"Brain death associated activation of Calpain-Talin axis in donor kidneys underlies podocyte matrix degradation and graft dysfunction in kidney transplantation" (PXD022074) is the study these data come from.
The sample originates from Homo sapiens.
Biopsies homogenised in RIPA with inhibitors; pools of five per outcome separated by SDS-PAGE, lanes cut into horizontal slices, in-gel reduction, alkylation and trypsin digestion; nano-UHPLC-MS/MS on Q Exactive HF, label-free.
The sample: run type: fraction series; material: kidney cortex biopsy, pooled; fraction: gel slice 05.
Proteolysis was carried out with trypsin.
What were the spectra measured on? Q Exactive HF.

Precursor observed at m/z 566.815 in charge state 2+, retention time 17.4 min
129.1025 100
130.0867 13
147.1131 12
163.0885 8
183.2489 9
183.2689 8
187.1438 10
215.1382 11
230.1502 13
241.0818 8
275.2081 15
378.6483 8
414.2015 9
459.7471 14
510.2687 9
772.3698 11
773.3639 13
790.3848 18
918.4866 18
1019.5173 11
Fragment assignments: 147.1131 y1, 275.2081 y2, 790.3848 y6, 918.4866 y7, 459.7471 y7++, 1019.5173 y8, 510.2687 y8++, 215.1382 b2, 129.1025 y1-H2O, 130.0867 y1-NH3, 772.3698 y6-H2O, 773.3639 y6-NH3, 187.1438 a2, 230.1502 int. TK
Candidate sequences:
- LTKQEEEKK	99%
PTMs: none
Share of listed intensity explained: 84%
Organism: Homo sapiens
Measured neutral mass: 1131.615 Da